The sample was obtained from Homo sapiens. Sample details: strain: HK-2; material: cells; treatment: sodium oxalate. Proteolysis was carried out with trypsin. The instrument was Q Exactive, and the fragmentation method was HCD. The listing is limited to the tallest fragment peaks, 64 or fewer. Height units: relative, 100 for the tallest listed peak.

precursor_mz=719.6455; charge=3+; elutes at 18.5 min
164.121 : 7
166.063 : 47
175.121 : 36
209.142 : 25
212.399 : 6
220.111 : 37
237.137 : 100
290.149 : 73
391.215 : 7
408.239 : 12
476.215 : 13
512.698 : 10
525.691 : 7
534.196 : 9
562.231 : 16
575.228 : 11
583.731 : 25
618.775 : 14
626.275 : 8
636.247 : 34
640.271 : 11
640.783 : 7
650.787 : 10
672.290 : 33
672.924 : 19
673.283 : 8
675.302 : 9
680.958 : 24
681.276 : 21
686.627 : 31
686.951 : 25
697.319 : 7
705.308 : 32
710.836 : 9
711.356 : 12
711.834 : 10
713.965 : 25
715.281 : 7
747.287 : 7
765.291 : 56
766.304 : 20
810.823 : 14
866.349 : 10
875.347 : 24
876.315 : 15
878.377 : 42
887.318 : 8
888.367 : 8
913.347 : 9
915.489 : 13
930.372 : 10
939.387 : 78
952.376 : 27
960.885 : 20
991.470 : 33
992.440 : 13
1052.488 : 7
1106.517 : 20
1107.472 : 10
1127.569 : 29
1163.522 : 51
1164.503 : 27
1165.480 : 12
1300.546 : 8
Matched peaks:
237.14,b2+
290.15,y2+
765.29,y6+
1163.52,y10+
878.38,y7+
175.12,y1+
636.25,y5+
991.47,y8+
952.38,y15-NH3++
583.73,b9++
713.97,precursor-NH3+++
209.14,a2+
875.35,y14++
960.89,y15++
810.82,y13++
476.22,y4+
408.24,b3+
575.23,b9-NH3++
640.27,b10++
866.35,y14-H2O++
650.79,y11++
697.32,b5+
391.22,b3-NH3+
747.29,y6-H2O+
Assignment: VHK[+43.0058]EC[+57.0215]C[+57.0215]HGDLLEC[+57.0215]ADDR (confidence 90%)
Modified residues: carbamylation on K3, carbamidomethylation on C5, carbamidomethylation on C6 and carbamidomethylation on C13; Theoretical neutral mass: 2155.8834 Da; Backbone bonds with an ion: 13 of 16; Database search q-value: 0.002; Protein: Albumin (ALB, P02769); Location: 264-280; Protein's organism: Bos taurus